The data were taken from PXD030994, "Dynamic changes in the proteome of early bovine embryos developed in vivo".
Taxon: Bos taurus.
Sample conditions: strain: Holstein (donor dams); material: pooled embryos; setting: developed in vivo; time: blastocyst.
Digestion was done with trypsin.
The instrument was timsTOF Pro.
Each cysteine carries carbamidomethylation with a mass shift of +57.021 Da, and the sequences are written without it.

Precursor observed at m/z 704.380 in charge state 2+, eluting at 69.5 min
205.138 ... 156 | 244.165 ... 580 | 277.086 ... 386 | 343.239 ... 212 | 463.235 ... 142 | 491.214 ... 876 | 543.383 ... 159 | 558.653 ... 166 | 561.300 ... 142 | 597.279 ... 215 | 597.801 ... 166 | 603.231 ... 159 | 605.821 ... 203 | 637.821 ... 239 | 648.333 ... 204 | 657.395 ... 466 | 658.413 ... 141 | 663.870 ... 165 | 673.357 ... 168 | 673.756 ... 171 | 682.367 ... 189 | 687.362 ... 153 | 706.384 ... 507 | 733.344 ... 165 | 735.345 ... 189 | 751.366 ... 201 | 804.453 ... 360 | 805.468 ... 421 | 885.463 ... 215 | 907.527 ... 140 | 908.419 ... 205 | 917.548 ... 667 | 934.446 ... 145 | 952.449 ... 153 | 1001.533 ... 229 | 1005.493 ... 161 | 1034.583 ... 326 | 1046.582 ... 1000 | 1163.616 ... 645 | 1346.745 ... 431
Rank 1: ITM(ox)ELFSNIVPK
Certainty: very strong
PTMs: oxidation on M3 | Molecular formula: C64H106N14O19S | Calculated mass: 1406.7479 Da | Observed mass: 1406.745 Da
Fragment annotation:
y2	244.165
y3	343.239
y6	657.395
y7	804.453
y8	917.548
y9	1046.582
b4	491.214
b6	751.366
b8	952.449
b8-H2O	934.446
b9-CH4SO	1001.533
int M(ox)E	277.086